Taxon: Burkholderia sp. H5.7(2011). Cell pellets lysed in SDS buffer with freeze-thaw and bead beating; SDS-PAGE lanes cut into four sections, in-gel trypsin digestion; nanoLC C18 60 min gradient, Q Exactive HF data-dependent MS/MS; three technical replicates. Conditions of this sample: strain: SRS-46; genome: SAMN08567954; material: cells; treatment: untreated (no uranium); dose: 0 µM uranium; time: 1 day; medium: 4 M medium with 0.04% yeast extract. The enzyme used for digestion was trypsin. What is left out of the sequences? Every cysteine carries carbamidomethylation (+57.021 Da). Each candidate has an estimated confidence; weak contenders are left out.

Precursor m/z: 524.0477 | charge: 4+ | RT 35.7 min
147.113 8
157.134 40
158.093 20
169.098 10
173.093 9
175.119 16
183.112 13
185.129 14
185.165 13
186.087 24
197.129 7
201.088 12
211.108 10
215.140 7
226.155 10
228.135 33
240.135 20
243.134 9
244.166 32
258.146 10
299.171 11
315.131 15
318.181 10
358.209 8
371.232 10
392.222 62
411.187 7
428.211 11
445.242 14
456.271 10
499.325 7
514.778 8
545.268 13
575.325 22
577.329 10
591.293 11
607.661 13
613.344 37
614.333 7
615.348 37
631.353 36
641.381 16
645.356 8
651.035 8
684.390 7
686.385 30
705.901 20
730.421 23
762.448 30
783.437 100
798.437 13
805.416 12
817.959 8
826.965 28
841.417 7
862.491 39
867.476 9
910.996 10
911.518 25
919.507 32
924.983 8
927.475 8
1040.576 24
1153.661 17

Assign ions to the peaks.
| m/z | ion |
|---|---|
| 147.113 | y(1) +K |
| 244.166 | y(2) +P |
| 358.209 | y(3) +N |
| 445.242 | y(4) +S |
| 615.348 | y(6) +GI |
| 686.385 | y(7) +A |
| 783.437 | y(8) +P |
| 392.222 | y(8) 2+ |
| 456.271 | y(9) 2+ +K |
| 1040.576 | y(10) +E |
| 1153.661 | y(11) +I |
| 577.329 | y(11) 2+ |
| 641.381 | y(12) 2+ +K |
| 705.901 | y(13) 2+ +E |
| 762.448 | y(14) 2+ +L |
| 826.965 | y(15) 2+ +E |
| 862.491 | y(16) 2+ +A |
| 575.325 | y(16) 3+ |
| 919.507 | y(17) 2+ +N |
| 613.344 | y(17) 3+ |
| 651.035 | y(18) 3+ +L |
| 226.155 | y(2)-H2O |
| 428.211 | y(4)-NH3 |
| 299.171 | y(6)-H2O 2+ |
| 817.959 | y(15)-H2O 2+ |
| 910.996 | y(17)-NH3 2+ |
| 157.134 | AL-CO internal |
| 158.093 | NA-CO internal |
| 169.098 | PA internal |
| 173.093 | AE-CO internal |
| 185.129 | AL internal |
| 186.087 | NA internal |
| 201.088 | AE internal |
| 215.140 | EL-CO internal |
| 228.135 | LN internal |
| 240.135 | EK-H2O internal |
| 243.134 | EL internal |
| 258.146 | EK internal |
| 315.131 | NAE internal |
| 371.232 | LEK internal |
| 499.325 | KIEK internal |

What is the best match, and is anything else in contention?
AALNAELEKIEKPAGISNPK (high)

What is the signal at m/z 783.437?
The annotation at m/z 783.437 is y(8), which stands for the last 8 residues (PAGISNPK), charge 1+.

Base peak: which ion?
Peak m/z 783.437 -> y(8): the last 8 residues (PAGISNPK), charge 1+.